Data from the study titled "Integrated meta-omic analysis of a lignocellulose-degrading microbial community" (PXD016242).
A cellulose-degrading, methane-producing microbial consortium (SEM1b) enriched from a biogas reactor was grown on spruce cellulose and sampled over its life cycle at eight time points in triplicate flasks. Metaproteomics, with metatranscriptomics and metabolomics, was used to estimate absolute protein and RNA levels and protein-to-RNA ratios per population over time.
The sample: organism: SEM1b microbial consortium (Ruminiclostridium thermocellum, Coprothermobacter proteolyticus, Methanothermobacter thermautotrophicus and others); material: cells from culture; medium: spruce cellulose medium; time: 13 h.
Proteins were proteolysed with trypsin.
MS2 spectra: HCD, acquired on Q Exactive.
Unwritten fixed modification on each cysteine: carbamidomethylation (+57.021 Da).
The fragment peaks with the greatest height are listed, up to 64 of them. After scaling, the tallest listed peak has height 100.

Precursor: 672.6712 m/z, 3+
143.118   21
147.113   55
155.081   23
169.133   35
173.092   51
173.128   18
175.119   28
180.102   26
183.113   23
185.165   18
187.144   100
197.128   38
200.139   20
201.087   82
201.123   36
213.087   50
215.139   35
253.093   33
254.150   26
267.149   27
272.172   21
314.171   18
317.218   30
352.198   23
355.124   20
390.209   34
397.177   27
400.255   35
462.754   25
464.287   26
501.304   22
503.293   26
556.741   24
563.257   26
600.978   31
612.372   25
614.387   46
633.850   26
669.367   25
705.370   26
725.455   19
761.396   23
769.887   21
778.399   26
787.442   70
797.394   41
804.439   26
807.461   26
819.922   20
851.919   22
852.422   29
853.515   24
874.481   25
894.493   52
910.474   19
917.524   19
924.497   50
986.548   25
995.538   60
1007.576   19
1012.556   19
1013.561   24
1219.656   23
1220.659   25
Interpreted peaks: 175.119 y1 | 390.209 y4 | 503.293 y5 | 787.442 y8 | 924.497 y9 | 462.754 y9 2+ | 995.538 y10 | 633.850 y13 2+ | 669.367 y14 2+ | 778.399 y15 2+ | 851.919 y16 2+ | 201.087 b2 | 314.171 b3 | 769.887 y15-NH3 2+ | 819.922 y16-CH4SO 2+ | 173.092 a2 | 852.422 y16 2+ iso1
Peptide call: AEIM(ox)W(diox)AGTIAHNGLLGTGR, probability 90%
Modified residues: oxidation on M4 and dioxidation on W5
Molecular formula: C86H138N26O28S
Calculated monoisotopic mass: 2014.9895 Da
Share of listed intensity explained: 31%
Bond coverage: 11 of 18
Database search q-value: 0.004
Protein match: Iron-containing alcohol dehydrogenase (Cthe_0101, A3DBL3)
Taxon: Acetivibrio thermocellus
Precursor neutral mass: 2014.992 Da